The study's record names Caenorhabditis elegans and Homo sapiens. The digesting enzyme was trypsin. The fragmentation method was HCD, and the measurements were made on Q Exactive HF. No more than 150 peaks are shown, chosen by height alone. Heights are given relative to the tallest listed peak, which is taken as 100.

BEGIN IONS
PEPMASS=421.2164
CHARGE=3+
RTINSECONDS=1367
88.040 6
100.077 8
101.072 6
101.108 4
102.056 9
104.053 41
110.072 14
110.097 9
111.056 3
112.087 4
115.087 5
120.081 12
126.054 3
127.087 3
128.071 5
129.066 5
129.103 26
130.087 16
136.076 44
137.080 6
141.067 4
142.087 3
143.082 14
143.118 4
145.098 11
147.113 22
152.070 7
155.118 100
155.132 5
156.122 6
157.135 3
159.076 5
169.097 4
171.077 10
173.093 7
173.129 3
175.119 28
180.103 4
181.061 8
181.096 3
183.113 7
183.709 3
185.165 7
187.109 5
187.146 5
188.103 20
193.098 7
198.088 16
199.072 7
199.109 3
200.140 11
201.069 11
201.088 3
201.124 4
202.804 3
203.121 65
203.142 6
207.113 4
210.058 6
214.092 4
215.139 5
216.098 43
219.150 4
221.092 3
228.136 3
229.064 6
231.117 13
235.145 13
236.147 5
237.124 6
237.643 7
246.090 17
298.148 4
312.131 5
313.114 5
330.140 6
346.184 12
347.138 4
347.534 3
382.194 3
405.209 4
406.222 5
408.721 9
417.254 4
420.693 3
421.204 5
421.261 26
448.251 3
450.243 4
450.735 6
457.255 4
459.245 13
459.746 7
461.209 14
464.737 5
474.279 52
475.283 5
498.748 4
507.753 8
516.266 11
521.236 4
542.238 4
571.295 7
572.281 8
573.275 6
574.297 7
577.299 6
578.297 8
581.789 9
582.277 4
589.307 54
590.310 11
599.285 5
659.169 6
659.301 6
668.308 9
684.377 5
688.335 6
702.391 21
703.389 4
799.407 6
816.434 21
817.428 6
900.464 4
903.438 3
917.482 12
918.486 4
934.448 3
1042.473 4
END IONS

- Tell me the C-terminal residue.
  K, that is, lysine.

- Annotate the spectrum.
  147.113 y1, 417.254 y3, 474.279 y4, 237.643 y4++, 589.307 y5, 702.391 y6, 816.434 y7, 408.721 y7++, 917.482 y8, 459.245 y8++, 516.266 y9++, 581.789 y10++, 231.117 b2, 129.103 y1-H2O, 130.087 y1-NH3, 457.255 y4-NH3, 571.295 y5-H2O, 572.281 y5-NH3, 684.377 y6-H2O, 799.407 y7-NH3, 900.464 y8-NH3, 450.243 y8-H2O++, 450.735 y8-NH3++, 507.753 y9-NH3++, 573.275 y10-NH3++, 542.238 b5-H2O, 203.121 a2, 312.131 internal-NTN-H2O, 330.140 internal-NTN, 347.138 internal-MNT, 88.040 Imm-D, 101.108 Imm-K, 104.053 Imm-M, 112.087 Imm-R-NH3, 459.746 y8++ iso1, 475.283 y4 iso1, 590.310 y5 iso1, 703.389 y6 iso1, 918.486 y8 iso1

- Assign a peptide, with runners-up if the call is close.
  VMNTNIDGNRK
Assignment confidence: 99%

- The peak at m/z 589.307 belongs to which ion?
  m/z 589.307 = y5; the last 5 residues (DGNRK), charge 1+.

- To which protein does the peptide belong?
  Small ribosomal subunit protein uS13 (rps-18, O18240, Caenorhabditis elegans), residues 15 to 25.